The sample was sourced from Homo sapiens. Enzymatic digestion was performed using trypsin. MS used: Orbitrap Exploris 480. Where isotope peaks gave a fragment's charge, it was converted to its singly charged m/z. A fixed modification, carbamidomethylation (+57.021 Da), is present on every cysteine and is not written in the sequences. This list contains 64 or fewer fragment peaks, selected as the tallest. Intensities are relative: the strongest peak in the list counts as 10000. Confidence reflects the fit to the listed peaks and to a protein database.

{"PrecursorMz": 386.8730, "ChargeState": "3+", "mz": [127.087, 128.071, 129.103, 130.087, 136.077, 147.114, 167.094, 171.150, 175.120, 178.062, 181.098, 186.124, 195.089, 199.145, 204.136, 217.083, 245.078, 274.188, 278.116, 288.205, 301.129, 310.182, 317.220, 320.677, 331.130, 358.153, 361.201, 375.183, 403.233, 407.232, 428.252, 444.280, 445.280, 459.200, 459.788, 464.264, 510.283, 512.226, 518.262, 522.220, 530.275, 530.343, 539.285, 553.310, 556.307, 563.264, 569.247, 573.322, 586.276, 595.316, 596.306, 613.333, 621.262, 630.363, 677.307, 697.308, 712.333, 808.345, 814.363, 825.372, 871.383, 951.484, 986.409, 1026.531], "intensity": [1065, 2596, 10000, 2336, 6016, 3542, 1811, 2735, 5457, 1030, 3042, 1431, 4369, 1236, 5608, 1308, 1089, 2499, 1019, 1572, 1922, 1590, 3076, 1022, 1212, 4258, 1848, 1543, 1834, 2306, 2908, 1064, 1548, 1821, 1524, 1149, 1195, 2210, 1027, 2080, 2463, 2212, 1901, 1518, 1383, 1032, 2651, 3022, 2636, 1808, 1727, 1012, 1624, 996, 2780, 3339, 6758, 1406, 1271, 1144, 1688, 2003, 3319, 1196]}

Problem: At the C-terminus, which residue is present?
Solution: Lysine, written K.

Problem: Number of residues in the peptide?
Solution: 10 residues in total.

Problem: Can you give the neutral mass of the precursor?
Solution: Using (m/z − 1.00728) × 3, the mass is 1157.597 Da.

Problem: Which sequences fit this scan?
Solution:
- GHYK[+43.0058]GQQIGK [90%]

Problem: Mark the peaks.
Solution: 129.103 = y(1)-H2O | 136.077 = immonium Y | 204.136 = y(2) | 195.089 = b(2) | 358.153 = b(3) | 147.114 = y(1) | 697.308 = b(6)-NH3 | 317.220 = y(3) | 428.252 = y(4)-NH3 | 569.247 = b(5)-NH3 | 586.276 = b(5) | 130.087 = y(1)-NH3 | 512.226 = b(4)-NH3 | 167.094 = a(2) | 445.280 = y(4) | 186.124 = y(2)-H2O | 556.307 = y(5)-NH3 | 825.372 = b(7)-NH3 | 613.333 = y(6)-NH3 | 630.363 = y(6)

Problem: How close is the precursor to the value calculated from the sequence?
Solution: The calculated m/z is 386.8720, so the error is +2.6 ppm.

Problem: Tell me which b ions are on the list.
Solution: b2, b3 and b5.

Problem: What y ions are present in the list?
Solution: y1, y2, y3, y4 and y6.